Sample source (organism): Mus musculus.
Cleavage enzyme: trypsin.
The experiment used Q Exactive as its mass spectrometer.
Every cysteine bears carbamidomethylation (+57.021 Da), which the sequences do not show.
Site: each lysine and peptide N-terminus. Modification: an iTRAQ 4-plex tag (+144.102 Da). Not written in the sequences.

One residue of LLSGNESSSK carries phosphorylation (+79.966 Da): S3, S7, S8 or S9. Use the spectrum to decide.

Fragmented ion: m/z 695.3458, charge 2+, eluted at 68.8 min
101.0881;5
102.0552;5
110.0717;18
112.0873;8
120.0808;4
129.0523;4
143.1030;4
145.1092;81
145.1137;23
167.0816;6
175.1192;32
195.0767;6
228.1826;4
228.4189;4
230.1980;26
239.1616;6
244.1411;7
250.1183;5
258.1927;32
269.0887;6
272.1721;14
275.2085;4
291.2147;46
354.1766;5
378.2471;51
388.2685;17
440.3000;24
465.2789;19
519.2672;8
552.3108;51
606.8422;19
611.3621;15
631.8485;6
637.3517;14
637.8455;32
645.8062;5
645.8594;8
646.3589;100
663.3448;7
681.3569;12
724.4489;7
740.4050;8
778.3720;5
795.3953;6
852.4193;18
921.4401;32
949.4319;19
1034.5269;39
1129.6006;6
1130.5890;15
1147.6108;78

Modified at S3: LLS(ph)GNESSSK. Modification at S3 explains y4+ at 552.3108, y5+ at 681.3569 and y7+ at 852.4193; modification at S7 does not. The site that agrees with y3+ at 465.2789, y4+ at 552.3108 and y7+ at 852.4193 is S3 and not S8. Supporting ion data: y2+ at 378.2471, y3+ at 465.2789 and y4+ at 552.3108. Fit: S3, not S9.

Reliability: 99%
Fragment assignments: 102.0552 (Imm-E); 145.1092 (intact tag); 230.1980 (a1+); 258.1927 (b1+); 291.2147 (y1+); 378.2471 (y2+); 440.3000 (b3-H3PO4+); 465.2789 (y3+); 552.3108 (y4+); 611.3621 (b5-H3PO4+); 646.3589 (precursor-H3PO4++); 663.3448 (y5-H2O+); 681.3569 (y5+); 740.4050 (b6-H3PO4+); 778.3720 (y6-NH3+); 795.3953 (y6+); 852.4193 (y7+); 921.4401 (y8-H3PO4+); 1034.5269 (y9-H3PO4+)